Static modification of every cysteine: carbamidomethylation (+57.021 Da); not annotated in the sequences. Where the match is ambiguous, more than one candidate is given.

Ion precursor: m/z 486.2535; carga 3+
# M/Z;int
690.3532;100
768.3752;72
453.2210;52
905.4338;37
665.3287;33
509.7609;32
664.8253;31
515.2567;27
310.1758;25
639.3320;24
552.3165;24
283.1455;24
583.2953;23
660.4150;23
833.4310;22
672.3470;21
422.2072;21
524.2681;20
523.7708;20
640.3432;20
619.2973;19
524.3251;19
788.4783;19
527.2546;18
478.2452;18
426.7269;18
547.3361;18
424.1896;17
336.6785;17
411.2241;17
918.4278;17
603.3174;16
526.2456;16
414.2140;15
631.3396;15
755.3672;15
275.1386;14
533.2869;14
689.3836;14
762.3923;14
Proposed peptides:
1. KYFLHEIDTYK (99%)
Modified residues: none
Elemental formula: C70H101N15O19
Mass error: -0.8 ppm
Cleavages seen: 9 of 10
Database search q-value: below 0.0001
Order taken from the database: Y10-K11
Annotation: 310.18 y2, 411.22 y3, 526.25 y4, 639.33 y5, 768.38 y6, 905.43 y7, 453.22 y7++, 509.76 y8++, 583.30 y9++, 664.83 y10++, 552.32 b4, 689.38 b5, 523.77 b8++, 275.14 b2-NH3, 422.21 b3-NH3, 672.35 b5-NH3, 336.68 b5-NH3++, 515.26 b8-NH3++, 524.33 a4, 524.27 b8++ isotope, 665.33 y10++ isotope

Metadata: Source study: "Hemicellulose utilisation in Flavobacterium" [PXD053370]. The material is from Flavobacterium sp. F52. Cultures harvested at mid-late growth, lysed by boiling in LDS buffer, single SDS-PAGE gel band excised, reduced/alkylated, trypsin digested; nanoLC-ESI-MS/MS on Orbitrap Fusion, 60 min gradient, 25 cm column; MaxQuant LFQ. Recorded for this sample: strain: DSM2064 (UW101); material: whole cells; medium: minimal A medium with xyloglucan. Proteins were subjected to digestion with trypsin. Acquisition was done on Orbitrap Fusion.